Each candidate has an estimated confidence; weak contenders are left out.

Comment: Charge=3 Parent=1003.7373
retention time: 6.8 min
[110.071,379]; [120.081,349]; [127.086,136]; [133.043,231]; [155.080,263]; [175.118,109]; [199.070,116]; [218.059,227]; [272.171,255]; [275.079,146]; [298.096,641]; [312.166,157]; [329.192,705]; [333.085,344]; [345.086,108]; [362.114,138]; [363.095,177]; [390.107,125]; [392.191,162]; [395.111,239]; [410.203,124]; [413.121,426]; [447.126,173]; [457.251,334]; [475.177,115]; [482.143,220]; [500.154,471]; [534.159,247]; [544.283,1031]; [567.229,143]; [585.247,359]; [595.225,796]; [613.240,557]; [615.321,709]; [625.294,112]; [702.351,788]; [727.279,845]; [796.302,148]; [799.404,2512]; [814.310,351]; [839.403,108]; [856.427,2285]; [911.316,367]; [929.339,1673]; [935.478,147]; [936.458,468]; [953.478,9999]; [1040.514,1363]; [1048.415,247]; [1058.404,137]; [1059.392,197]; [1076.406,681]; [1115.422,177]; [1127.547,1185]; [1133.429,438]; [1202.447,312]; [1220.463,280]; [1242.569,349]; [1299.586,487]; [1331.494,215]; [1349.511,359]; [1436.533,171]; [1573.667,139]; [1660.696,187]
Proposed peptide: HC[Carbamidomethyl]DSINSDFGSESGGC[Carbamidomethyl]GDSSPGPSASQGPR
Confidence in the match: near certain, 99%
Modifications: carbamidomethylation on C2 and carbamidomethylation on C16; Elemental formula: C117H177N39O51S2; Calculated mass: 3008.1897 Da; Error: +0.1 ppm; Matched intensity: 95%; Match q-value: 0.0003; Order not fixed by the main ion series: H1-C2, G14-C16
Ions assigned:
H immonium: 110.071
F immonium: 120.081
internal PG-CO: 127.086
C(cam) immonium: 133.043
internal PG: 155.080
y1: 175.118
internal GC[Carbamidomethyl]: 218.059
y2: 272.171
internal GGC[Carbamidomethyl]: 275.079
b2: 298.096
y3-NH3: 312.166
y3: 329.192
internal C[Carbamidomethyl]GD: 333.085
internal C[Carbamidomethyl]DS-H2O: 345.086
internal SGGC[Carbamidomethyl]: 362.114
internal C[Carbamidomethyl]DS: 363.095
internal GC[Carbamidomethyl]GD: 390.107
b3-H2O: 395.111
internal PGPSA: 410.203
b3: 413.121
y4: 457.251
b4-H2O: 482.143
b4: 500.154
y5: 544.283
a5: 585.247
b5-H2O: 595.225
b5: 613.240
y6: 615.321
y7: 702.351
b6: 727.279
b7-H2O: 796.302
y8: 799.404
b7: 814.310
y9-NH3: 839.403
y9: 856.427
b8: 929.339
y10-NH3: 936.458
y10: 953.478
y11: 1040.514
a9: 1048.415
b9-H2O: 1058.404
b9: 1076.406
b10-H2O: 1115.422
y12: 1127.547
b10: 1133.429
b11-H2O: 1202.447
b11: 1220.463
y13: 1242.569
y14: 1299.586
b12-H2O: 1331.494
b12: 1349.511
b13: 1436.533
y17: 1573.667
y18: 1660.696

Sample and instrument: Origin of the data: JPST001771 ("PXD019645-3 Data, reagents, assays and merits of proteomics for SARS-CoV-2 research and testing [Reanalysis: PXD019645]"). Sample details: material: cells. Protein digestion was performed with trypsin. Data acquired on Orbitrap Fusion Lumos.